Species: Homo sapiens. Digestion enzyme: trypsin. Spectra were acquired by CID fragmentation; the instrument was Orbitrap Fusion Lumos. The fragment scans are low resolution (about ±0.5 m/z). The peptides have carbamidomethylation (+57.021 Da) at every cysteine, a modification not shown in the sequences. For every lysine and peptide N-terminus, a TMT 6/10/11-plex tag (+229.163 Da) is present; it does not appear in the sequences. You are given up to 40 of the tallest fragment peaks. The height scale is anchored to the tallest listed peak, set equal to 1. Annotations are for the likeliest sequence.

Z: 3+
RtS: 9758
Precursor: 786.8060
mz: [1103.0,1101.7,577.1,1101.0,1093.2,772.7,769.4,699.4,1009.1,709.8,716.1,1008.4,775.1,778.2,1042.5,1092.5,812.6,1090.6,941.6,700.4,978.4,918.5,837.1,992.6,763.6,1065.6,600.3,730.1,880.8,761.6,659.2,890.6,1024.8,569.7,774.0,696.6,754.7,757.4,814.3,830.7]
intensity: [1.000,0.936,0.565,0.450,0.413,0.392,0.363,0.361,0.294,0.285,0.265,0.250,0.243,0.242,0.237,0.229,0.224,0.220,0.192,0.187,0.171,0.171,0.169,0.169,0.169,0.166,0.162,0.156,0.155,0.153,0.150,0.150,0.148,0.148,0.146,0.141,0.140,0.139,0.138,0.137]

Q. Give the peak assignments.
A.
  600.3 b3
  659.2 y9(2+)
  699.4 b4
  700.4 b4 iso1
  709.8 y10(2+)
  761.6 y4
  774.0 y11(2+)
  812.6 b5
  830.7 y12(2+)
  890.6 y5
  941.6 b6
  978.4 b13(2+)
  1042.5 b7 or b14(2+)
  1090.6 y7

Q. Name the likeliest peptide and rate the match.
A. LQEVIETLLSLEKQTR
Match probability: 99%
Also possible: -

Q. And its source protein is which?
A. 26S proteasome non-ATPase regulatory subunit 12 (PSMD12, O00232), residues 40 to 55.

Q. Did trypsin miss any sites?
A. 1 skipped, after K13.

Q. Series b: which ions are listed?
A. b3, b4, b5, b6 and b13.

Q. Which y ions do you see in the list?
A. y4, y5, y7, y9, y10, y11 and y12.